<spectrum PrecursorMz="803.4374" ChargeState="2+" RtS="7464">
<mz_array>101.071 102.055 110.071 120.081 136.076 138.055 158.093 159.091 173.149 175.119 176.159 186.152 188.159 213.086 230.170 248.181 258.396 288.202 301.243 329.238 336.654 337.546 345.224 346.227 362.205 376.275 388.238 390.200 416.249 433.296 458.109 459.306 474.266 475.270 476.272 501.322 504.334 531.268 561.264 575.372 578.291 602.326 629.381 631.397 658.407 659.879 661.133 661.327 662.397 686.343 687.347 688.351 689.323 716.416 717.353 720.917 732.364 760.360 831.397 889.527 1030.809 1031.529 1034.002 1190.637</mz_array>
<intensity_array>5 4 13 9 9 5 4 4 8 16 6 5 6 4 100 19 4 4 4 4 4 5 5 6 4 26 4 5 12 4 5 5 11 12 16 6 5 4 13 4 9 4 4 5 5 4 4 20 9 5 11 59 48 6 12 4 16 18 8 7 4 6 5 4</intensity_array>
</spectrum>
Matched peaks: {"Q immonium": 101.07, "W immonium": 159.09, "intact tag": 230.17, "y1": 376.28, "b1": 416.25, "y2": 504.33, "y3": 575.37, "b2": 602.33, "y4": 662.40, "b3": 717.35, "b4": 831.40, "y6": 889.53, "y8": 1190.64}
Potential peptides:
1. (+229.16)-WWDNISAQK(+229.16) - 90%
Modified residues: a TMT 6/10/11-plex tag on the N-terminus and a TMT 6/10/11-plex tag on K9
Monoisotopic mass: 1604.8717 Da
Mass error: -7.1 ppm
Matched intensity: 30%
Backbone bonds with an ion: 8 of 8
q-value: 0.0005

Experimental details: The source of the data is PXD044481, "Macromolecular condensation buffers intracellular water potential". The sample is from Mus musculus. Experimental condition: material: primary lung fibroblasts; tmt channels: control, hypoosmotic, hyperosmotic, low temperature, high temperature (duplicates) mixed in one run. The proteins had been digested by trypsin. Acquired on Q Exactive with HCD.